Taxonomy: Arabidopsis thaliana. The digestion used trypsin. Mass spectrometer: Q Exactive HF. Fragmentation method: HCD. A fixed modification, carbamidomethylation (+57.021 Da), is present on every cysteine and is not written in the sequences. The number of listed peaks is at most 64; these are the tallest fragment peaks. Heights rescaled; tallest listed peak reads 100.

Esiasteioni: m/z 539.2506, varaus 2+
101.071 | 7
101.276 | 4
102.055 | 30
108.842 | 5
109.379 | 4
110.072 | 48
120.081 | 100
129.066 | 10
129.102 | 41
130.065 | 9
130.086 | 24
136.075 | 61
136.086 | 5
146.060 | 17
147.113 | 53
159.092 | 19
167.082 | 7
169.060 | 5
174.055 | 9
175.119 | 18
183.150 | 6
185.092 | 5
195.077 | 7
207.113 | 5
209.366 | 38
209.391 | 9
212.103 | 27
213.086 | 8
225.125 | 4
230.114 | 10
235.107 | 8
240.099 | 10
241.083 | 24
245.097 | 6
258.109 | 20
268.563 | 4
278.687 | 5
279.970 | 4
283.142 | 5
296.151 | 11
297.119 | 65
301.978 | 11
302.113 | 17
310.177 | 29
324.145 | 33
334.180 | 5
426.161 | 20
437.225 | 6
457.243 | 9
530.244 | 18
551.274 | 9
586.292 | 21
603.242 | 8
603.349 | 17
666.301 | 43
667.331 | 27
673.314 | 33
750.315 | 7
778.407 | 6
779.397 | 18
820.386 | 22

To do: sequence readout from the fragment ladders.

Precursor record: m/z 539.2506 | charge 2+ | neutral mass 1076.487 Da.

y ions read from the C-terminal end; the starting point is water plus a proton (19.018):
y1 147.113: +128.095 = K
y2 310.177: +163.064 = Y
y3 457.243: +147.066 = F
y4 586.292: +129.049 = E
y5 673.314: +87.022 = S
y6 820.386: +147.072 = F
The whole peptide (MH+) lies 257.11 above the last y ion, matching a gap (could be A + W, or E + Q, in either order)

Partial sequence: <gap 257.11>FSEFYK.

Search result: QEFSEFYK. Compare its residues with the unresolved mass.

- QE: calculated 257.101, observed 257.11
Peptide mass: 1076.481 Da (calculated).

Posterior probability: 99%
Assigned peaks:
a1 101.071
Imm-E 102.055
Imm-F 120.081
y1-H2O 129.102
y1-NH3 130.086
Imm-Y 136.075
y1 147.113
int(FS-CO) 207.113
a2 230.114
int(FS) 235.107
b2-H2O 240.099
b2-NH3 241.083
b2 258.109
y2 310.177
y3 457.243
p-H2O^2+ 530.244
y4 586.292
b5-H2O 603.242
y5 673.314
b6-H2O 750.315
y6 820.386